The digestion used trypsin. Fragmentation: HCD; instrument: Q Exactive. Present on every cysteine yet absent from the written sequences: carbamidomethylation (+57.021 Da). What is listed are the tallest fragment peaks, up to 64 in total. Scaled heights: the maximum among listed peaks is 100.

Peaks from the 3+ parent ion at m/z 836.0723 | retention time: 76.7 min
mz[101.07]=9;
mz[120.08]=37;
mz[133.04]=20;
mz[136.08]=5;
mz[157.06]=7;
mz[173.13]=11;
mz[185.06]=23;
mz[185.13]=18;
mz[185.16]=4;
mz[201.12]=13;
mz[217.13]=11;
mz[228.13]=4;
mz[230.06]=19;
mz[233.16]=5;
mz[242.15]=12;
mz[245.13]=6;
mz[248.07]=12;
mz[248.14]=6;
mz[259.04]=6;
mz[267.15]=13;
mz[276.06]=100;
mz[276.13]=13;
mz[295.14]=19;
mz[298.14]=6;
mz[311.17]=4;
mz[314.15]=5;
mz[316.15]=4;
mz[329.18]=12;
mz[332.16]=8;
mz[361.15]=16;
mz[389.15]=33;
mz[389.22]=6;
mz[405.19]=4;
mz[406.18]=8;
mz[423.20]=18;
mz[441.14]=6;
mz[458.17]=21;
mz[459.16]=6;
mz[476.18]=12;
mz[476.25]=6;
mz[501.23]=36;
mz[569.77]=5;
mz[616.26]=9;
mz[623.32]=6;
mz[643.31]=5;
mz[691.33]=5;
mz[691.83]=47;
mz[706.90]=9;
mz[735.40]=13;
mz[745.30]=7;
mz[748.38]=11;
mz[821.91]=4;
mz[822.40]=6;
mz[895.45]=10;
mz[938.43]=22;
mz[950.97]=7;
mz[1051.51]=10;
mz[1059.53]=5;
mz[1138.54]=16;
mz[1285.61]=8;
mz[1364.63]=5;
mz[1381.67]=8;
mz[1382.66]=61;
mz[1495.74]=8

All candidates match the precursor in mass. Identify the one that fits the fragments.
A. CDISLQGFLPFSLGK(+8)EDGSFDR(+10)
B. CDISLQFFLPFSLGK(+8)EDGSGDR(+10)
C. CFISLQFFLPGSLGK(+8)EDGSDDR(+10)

Answer: B
A count of matched b and y ions gives 6 for A, 20 for B and 1 for C.

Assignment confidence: 99%
Annotation: imm. Q 101.07 | imm. F 120.08 | a1 133.04 | int(IS-CO) 173.13 | y1 185.13 | int(IS) 201.12 | int(PF-CO) 217.13 | int(LQ) 242.15 | int(PF) 245.13 | a2 248.07 | int(QF-CO) 248.14 | int(FF-CO) 267.15 | b2 276.06 | int(QF) 276.13 | int(FF) 295.14 | int(DIS-H2O) 298.14 | int(SLQ-H2O) 311.17 | int(PFS-H2O) 314.15 | int(DIS) 316.15 | int(SLQ) 329.18 | int(PFS) 332.16 | a3 361.15 | b3 389.15 | int(LQF) 389.22 | int(QFF) 423.20 | b4-H2O 458.17 | b4 476.18 | int(SLQF) 476.25 | y5 501.23 | y11^2+ 569.77 | y6 616.26 | y12^2+ 643.31 | y13^2+ 691.83 | y7 745.30 | y14^2+ 748.38 | y15^2+ 821.91 | y15^2+ M+1 822.40 | y16^2+ 895.45 | y9 938.43 | y17-NH3^2+ 950.97 | y10 1051.51 | y19^2+ 1059.53 | y11 1138.54 | y12 1285.61 | y13 1382.66 | y14 1495.74